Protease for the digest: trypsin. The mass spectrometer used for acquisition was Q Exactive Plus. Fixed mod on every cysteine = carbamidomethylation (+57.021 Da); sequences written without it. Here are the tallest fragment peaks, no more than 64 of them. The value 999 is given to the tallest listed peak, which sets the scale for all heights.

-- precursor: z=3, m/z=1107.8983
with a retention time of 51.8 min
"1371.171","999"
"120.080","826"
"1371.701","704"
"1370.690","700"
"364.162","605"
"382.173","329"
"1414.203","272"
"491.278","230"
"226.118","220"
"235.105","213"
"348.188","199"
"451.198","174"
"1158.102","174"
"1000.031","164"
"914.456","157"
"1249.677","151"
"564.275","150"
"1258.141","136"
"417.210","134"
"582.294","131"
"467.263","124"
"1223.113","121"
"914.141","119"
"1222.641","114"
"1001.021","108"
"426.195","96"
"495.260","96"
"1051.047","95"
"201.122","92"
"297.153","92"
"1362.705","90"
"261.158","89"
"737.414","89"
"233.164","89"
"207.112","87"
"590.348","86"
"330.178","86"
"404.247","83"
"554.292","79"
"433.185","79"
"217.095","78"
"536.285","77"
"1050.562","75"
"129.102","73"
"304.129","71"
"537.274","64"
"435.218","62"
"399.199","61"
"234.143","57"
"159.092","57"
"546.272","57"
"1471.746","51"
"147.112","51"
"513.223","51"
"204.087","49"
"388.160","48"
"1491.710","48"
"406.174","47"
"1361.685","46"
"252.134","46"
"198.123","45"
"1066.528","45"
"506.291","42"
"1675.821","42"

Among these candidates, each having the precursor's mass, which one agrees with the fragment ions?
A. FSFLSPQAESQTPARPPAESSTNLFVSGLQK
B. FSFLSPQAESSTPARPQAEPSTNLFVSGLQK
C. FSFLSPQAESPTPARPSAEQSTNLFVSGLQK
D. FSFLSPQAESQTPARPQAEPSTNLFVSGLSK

Answer D: FSFLSPQAESQTPARPQAEPSTNLFVSGLSK.

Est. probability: 0.99
Fragment ions: 147.112: y1, 234.143: y2, 404.247: y4, 491.278: y5, 590.348: y6, 737.414: y7, 1249.677: y12, 1000.031: y19^2, 1050.562: y20^2, 1158.102: y22^2, 1222.641: y23^2, 1258.141: y24^2, 1370.690: y26^2, 1414.203: y27^2, 235.105: b2, 382.173: b3, 495.260: b4, 582.294: b5, 1491.710: b14, 129.102: y1-H2O, 1361.685: y13-NH3, 217.095: b2-H2O, 364.162: b3-H2O, 564.275: b5-H2O, 207.112: a2, 467.263: a4, 554.292: a5, 198.123: internal-PQ-CO, 201.122: internal-LS, 226.118: internal-PQ, 233.164: internal-FL-CO, 261.158: internal-FL, 297.153: internal-PQA, 330.178: internal-SFL-H2O, 348.188: internal-SFL, 426.195: internal-PQAE, 120.080: Imm-F